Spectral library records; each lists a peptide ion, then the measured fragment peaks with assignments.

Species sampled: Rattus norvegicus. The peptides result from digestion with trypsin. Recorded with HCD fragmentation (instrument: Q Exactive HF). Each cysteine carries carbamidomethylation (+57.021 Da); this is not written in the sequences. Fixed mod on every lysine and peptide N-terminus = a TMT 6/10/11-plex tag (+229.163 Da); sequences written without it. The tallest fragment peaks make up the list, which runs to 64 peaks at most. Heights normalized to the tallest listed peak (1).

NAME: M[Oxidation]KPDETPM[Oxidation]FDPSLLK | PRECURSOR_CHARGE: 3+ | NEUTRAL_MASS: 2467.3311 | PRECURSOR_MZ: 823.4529
102.06 (I=0.06) <Imm-E>
110.07 (I=0.10)
120.08 (I=0.08) <Imm-F>
136.08 (I=0.10)
175.12 (I=0.15)
185.09 (I=0.07)
216.67 (I=0.06)
216.69 (I=0.05)
229.12 (I=0.06)
230.17 (I=0.22) <tag ion>
248.18 (I=0.09)
312.67 (I=0.27)
355.21 (I=0.07)
369.21 (I=0.28)
376.28 (I=0.33) <y(1)+>
401.22 (I=0.08)
434.73 (I=0.06)
441.78 (I=0.11)
473.33 (I=0.07)
473.78 (I=0.12) <b(4)++>
489.36 (I=0.14) <y(2)+>
492.24 (I=1.00)
507.19 (I=0.06) <int. PM[Oxidation]FD>
529.77 (I=0.18)
534.79 (I=0.09)
548.79 (I=0.08)
588.82 (I=0.10) <b(6)++>
603.29 (I=0.09)
613.30 (I=0.12)
613.81 (I=0.06)
624.33 (I=0.12)
641.82 (I=0.11)
646.33 (I=0.12)
646.86 (I=0.09) <y(9)++>
689.48 (I=0.06) <y(4)+>
706.34 (I=0.06)
713.39 (I=0.06)
716.36 (I=0.06)
737.42 (I=0.07)
759.42 (I=0.22)
761.35 (I=0.08)
777.91 (I=0.13)
780.78 (I=0.19)
786.53 (I=0.58) <y(5)+>
796.12 (I=0.06)
802.12 (I=0.53) <parent-CH4SO+++>
803.44 (I=0.08)
809.43 (I=0.06)
809.91 (I=0.25)
817.44 (I=0.06) <parent-H2O+++>
831.40 (I=0.05)
841.91 (I=0.13) <b(10)++>
874.44 (I=0.06)
901.56 (I=0.07) <y(6)+>
927.48 (I=0.09)
961.48 (I=0.08)
983.48 (I=0.14)
1058.53 (I=0.52)
1112.64 (I=0.06) <b(6)-CH4SO+>
1157.11 (I=0.06)
1176.65 (I=0.07) <b(6)+>
1244.60 (I=0.16)
1373.64 (I=0.11)
1411.68 (I=0.06)
Assignment confidence: 0.99

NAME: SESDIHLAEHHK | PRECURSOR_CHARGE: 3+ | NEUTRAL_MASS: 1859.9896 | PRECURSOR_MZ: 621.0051
101.07 (I=0.18)
110.07 (I=1.00) <Imm-H>
133.06 (I=0.10)
136.08 (I=0.13)
175.12 (I=0.34)
216.90 (I=0.08)
216.92 (I=0.92)
220.09 (I=0.08)
230.17 (I=0.43) <tag ion>
248.18 (I=0.16)
266.13 (I=0.09)
304.30 (I=0.15)
325.70 (I=0.10) <y(3)++>
331.22 (I=0.08)
344.24 (I=0.10)
361.69 (I=0.13)
367.23 (I=0.08)
376.28 (I=0.31) <y(1)+>
396.21 (I=0.18)
399.71 (I=0.09)
407.16 (I=0.10)
408.22 (I=0.16)
410.07 (I=0.08)
416.73 (I=0.27) <y(5)-H2O++>
449.73 (I=0.28) <b(6)++>
472.24 (I=0.51)
478.28 (I=0.14)
482.29 (I=0.10) <y(6)++>
487.52 (I=0.15)
487.77 (I=0.08)
488.26 (I=0.09)
494.28 (I=0.13)
505.28 (I=0.10) <a(3)+>
511.28 (I=0.15)
513.34 (I=0.29) <y(2)+>
531.04 (I=0.08)
541.79 (I=0.13) <b(8)++>
556.33 (I=0.32)
588.33 (I=0.30)
588.82 (I=0.15)
589.83 (I=0.20)
592.33 (I=0.36)
593.33 (I=0.10)
596.82 (I=0.10)
598.30 (I=0.10)
606.31 (I=0.14) <b(9)++>
607.31 (I=0.27)
611.79 (I=0.08)
612.29 (I=0.11)
648.30 (I=0.26) <b(4)+>
650.39 (I=0.16) <y(3)+>
678.37 (I=0.23)
761.39 (I=0.20) <b(5)+>
815.43 (I=0.24)
816.42 (I=0.15)
850.47 (I=0.16) <y(5)+>
852.45 (I=0.17)
853.43 (I=0.11)
865.42 (I=0.16)
898.45 (I=0.08) <b(6)+>
980.45 (I=0.16)
1082.56 (I=0.16) <b(8)+>
1083.54 (I=0.12)
1085.54 (I=0.10)
Assignment confidence: 0.99

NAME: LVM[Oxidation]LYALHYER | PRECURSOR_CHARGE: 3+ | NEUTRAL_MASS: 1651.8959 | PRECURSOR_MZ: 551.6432
101.07 (I=0.17)
102.06 (I=0.48) <Imm-E>
104.05 (I=0.12) <Imm-M>
110.07 (I=0.63) <Imm-H>
120.08 (I=0.91)
136.08 (I=1.00) <Imm-Y>
155.08 (I=0.19)
159.09 (I=0.12)
167.08 (I=0.13)
175.12 (I=0.35) <y(1)+>
201.09 (I=0.12)
211.18 (I=0.13)
226.12 (I=0.12)
227.10 (I=0.16)
230.17 (I=0.49) <tag ion>
245.08 (I=0.12)
248.18 (I=0.13)
295.18 (I=0.17)
302.65 (I=0.19) <y(4)++>
304.30 (I=0.16)
329.24 (I=0.20)
340.19 (I=0.10)
343.25 (I=0.23) <b(1)+>
355.16 (I=0.10)
367.23 (I=0.15)
376.28 (I=0.59)
399.22 (I=0.12)
400.28 (I=0.11)
433.30 (I=0.58)
442.32 (I=0.28) <b(2)+>
447.31 (I=0.14)
467.22 (I=0.27) <y(3)+>
467.75 (I=0.11)
468.76 (I=0.11)
516.33 (I=0.16)
525.36 (I=0.15) <b(3)-CH4SO+>
529.32 (I=0.40)
530.31 (I=0.20)
548.36 (I=0.12)
563.33 (I=0.11)
580.33 (I=0.12)
589.36 (I=0.30) <b(3)+>
598.84 (I=0.10)
604.29 (I=0.32) <y(4)+>
605.36 (I=0.44)
606.35 (I=0.14)
612.36 (I=0.17)
631.32 (I=0.15)
638.45 (I=0.15) <b(4)-CH4SO+>
645.38 (I=0.12)
658.36 (I=0.18)
676.40 (I=0.10)
702.45 (I=0.31) <b(4)+>
708.40 (I=0.13)
717.37 (I=0.26) <y(5)+>
718.44 (I=0.44)
761.36 (I=0.11)
788.40 (I=0.33) <y(6)+>
799.47 (I=0.14)
837.43 (I=0.11)
861.43 (I=0.12)
872.53 (I=0.21)
936.54 (I=0.15) <b(6)+>
957.48 (I=0.15)
Assignment confidence: 0.99

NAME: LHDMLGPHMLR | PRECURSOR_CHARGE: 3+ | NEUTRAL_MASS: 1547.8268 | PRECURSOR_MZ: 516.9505
101.07 (I=0.15)
102.06 (I=0.10)
104.05 (I=0.14) <Imm-M>
110.07 (I=0.38) <Imm-H>
120.08 (I=0.42)
136.08 (I=0.18)
159.09 (I=0.71)
173.13 (I=0.07)
175.12 (I=0.21) <y(1)+>
217.12 (I=0.22)
230.17 (I=0.60) <tag ion>
237.17 (I=0.14)
240.66 (I=0.09) <b(2)++>
248.18 (I=0.37)
269.17 (I=0.07)
298.17 (I=0.50) <b(3)++>
323.21 (I=0.08)
327.18 (I=0.11) <y(5)++>
343.25 (I=0.19) <b(1)+>
363.69 (I=0.15) <b(4)++>
376.28 (I=0.81)
400.27 (I=0.13)
419.25 (I=0.08) <y(3)+>
433.30 (I=0.10)
447.31 (I=0.08)
453.59 (I=0.10)
473.26 (I=0.07)
473.33 (I=1.00)
476.60 (I=0.07)
477.32 (I=0.17)
487.31 (I=0.08)
495.61 (I=0.09)
495.94 (I=0.10)
507.32 (I=0.79)
530.36 (I=0.07)
544.28 (I=0.16)
556.30 (I=0.10) <y(4)+>
558.35 (I=0.10)
582.38 (I=0.14)
584.36 (I=0.08)
595.34 (I=0.26) <b(3)+>
600.39 (I=0.15)
621.32 (I=0.23)
645.41 (I=0.30)
646.40 (I=0.15)
653.35 (I=0.13) <y(5)+>
671.43 (I=0.08)
679.88 (I=0.16)
680.37 (I=0.13)
709.40 (I=0.11)
710.38 (I=0.31) <y(6)+>
714.40 (I=0.09)
714.89 (I=0.08)
723.39 (I=0.09)
726.38 (I=0.16) <b(4)+>
734.41 (I=0.11)
758.45 (I=0.08)
759.42 (I=0.38)
760.43 (I=0.38)
805.44 (I=0.10)
823.46 (I=0.09) <y(7)+>
886.50 (I=0.08)
934.48 (I=0.16)
946.50 (I=0.10)
Assignment confidence: 0.99